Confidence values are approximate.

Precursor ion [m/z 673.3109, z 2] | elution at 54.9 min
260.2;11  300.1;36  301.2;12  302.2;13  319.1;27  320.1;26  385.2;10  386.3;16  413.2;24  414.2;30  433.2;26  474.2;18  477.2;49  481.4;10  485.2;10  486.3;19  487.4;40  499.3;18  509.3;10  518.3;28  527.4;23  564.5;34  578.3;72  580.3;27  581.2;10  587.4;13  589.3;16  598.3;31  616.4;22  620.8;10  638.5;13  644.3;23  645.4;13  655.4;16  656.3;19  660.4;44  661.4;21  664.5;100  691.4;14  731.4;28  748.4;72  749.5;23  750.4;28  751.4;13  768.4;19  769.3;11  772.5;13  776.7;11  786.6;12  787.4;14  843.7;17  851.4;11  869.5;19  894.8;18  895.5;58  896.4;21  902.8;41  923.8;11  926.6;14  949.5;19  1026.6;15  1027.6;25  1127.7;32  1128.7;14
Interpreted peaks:
y3+	319.1
y5+	477.2
y6+	578.3
y7+	691.4
y8+	748.4
y9+	895.5
y10+	1026.6
y11+	1127.7
y11++	564.5
b3+	320.1
b5+	598.3
b6+	655.4
b7+	768.4
b8+	869.5
b10+	1027.6
y8-NH3+	731.4
b4-H2O+	433.2
b5-H2O+	580.3
b7-H2O+	750.4
b8-H2O+	851.4
y3-NH3+ or b3-H2O+	302.2
prec-H2O++	664.5
b5-H2O+ isotope	581.2
y8+ isotope	749.5
b7-H2O+ isotope	751.4
b7+ isotope	769.3
y9+ isotope	896.4
y11+ isotope	1128.7
Matches:
1. SMTMFGITGTN[+0.9840]GK: probable
Modifications: deamidation on N11
Theoretical neutral mass: 1344.6054 Da
Error: +1.4 ppm
Explained intensity: 55%
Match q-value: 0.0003
Stretches of unproven order: S1-M2, G9-T10, N11-K13

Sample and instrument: The sample analysed here came from Cutibacterium granulosum DSM 20700. Proteolytic enzyme: trypsin. Data were collected with CID fragmentation on Orbitrap Fusion Lumos. The fragment scans are low resolution (about ±0.5 m/z).